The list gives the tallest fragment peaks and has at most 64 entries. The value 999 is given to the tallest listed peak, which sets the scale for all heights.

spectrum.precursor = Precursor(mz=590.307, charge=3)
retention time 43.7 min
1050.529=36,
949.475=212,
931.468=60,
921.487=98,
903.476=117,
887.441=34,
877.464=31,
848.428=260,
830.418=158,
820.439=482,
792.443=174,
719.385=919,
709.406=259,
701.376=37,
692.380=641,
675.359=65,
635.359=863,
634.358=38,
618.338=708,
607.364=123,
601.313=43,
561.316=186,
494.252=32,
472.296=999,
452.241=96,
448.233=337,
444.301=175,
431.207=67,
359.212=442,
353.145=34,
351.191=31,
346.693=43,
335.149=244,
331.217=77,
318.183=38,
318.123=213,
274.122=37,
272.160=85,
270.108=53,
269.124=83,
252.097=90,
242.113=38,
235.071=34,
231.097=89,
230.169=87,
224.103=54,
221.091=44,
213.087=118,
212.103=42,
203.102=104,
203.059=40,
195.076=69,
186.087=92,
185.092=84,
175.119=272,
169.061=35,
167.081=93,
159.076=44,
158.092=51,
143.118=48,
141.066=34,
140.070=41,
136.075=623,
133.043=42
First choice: [TMT6plex]-EIYGQTETGLIC[Carbamidomethyl]R
Conf.: firm
Not ruled out: none found
Chemical formula: C73[13C]4H126N19[15N]O25S
Monoisotopic mass: 1767.9028 Da
Matched intensity: 86%
Bond coverage: 12 of 12
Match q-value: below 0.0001
Protein match: Acyl-coenzyme A synthetase ACSM2, mitochondrial (Acsm2, Q8K0L3)
Position in protein: 360-372
Organism: Mus musculus
Measured neutral mass: 1767.899 Da
Peaks accounted for:
Imm-C(cam)	133.043
Imm-Y	136.075
internal TG-H2O	141.066
y1-NH3	158.092
internal TG	159.076
y1	175.119
internal GQ	186.087
internal TE-CO	203.102
internal TE-H2O	213.087
internal YG	221.091
tag ion	230.169
internal TE	231.097
internal TGL	272.160
internal IC[Carbamidomethyl]	274.122
y2-NH3	318.123
a1	331.217
y2	335.149
y6-H2O++	351.191
b1	359.212
y3-NH3	431.207
a2	444.301
y3	448.233
b2	472.296
y4	561.316
y5-NH3	601.313
a3	607.364
y5	618.338
b3	635.359
b4	692.380
y6-H2O	701.376
y6	719.385
a5	792.443
b5	820.439
y7-H2O	830.418
y7	848.428
b6-H2O	903.476
b6	921.487
y8-H2O	931.468
y8	949.475
b7	1050.529

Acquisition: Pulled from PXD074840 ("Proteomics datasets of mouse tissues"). Source species: Mus musculus. The digest was prepared with trypsin. Instrument: Orbitrap Exploris 240, HCD.